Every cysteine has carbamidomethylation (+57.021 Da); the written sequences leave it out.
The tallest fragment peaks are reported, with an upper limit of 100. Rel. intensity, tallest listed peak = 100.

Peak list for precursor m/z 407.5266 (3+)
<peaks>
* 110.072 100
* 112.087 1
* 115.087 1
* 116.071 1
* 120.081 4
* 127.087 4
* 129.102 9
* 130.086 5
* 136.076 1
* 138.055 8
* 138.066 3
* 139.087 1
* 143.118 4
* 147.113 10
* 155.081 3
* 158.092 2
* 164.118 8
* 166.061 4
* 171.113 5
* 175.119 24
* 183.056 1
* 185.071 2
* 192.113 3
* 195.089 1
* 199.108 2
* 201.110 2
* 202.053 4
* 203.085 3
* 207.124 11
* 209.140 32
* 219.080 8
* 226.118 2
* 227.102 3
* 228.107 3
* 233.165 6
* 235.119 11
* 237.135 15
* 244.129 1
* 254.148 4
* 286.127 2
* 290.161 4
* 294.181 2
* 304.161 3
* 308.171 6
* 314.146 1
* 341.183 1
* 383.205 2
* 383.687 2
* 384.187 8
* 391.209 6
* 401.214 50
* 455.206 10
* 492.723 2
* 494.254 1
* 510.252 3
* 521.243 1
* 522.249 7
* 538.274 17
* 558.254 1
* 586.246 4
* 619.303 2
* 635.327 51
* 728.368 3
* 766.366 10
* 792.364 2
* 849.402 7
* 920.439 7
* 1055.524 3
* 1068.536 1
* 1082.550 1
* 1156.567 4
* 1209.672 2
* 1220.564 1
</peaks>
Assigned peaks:
ion	m/z
imm(H)	110.072
y5+	635.327
y3+	401.214
a2+	209.140
y1+	175.119
y4+	538.274
b2+	237.135
int PH	235.119
int PH-CO	207.124
b4+	455.206
y6+	766.366
int AM[Oxidation]	219.080
y3-NH3+	384.187
y8-CH4SO+	920.439
y7-CH4SO+	849.402
b5-CH4SO+	522.249
b4-CH4SO+	391.209
b3+	308.171
int VA	171.113
b5+	586.246
int VA-CO	143.118
b3-H2O+	290.161
b4++	228.107
y2+	304.161
int PE	227.102
y3++	201.110
y8++	492.723
int PE-CO	199.108
b6-CH4SO+	619.303
y3-H2O+	383.205
y6++	383.687
y1-NH3+	158.092
precursor+	1220.564
imm(R-NH3)	112.087
a5+	558.254
y4-NH3+	521.243
Candidate: HVAM[Oxidation]MPHPER
Certainty: secure
Modifications: oxidation on M4
Molecular formula: C51H81N17O14S2
Calculated mass: 1219.5590 Da
Precursor error: -0.9 ppm
Cleavages seen: 8 of 9
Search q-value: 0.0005
Neutral mass: 1219.558 Da
Residues whose order the peaks leave open: H1-V2

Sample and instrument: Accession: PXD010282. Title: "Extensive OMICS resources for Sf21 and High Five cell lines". The study's record names Spodoptera frugiperda and Trichoplusia ni. Sample details: strain: Sf21; material: cells; extract: tryptic peptides, high pH reversed-phase prefractionated; method: MaxQuant Andromeda peak list, HCD FTMS. The proteins had been digested by trypsin. These are deconvoluted peaks, so an ion of higher charge, the precursor included, can appear at its 1+ m/z.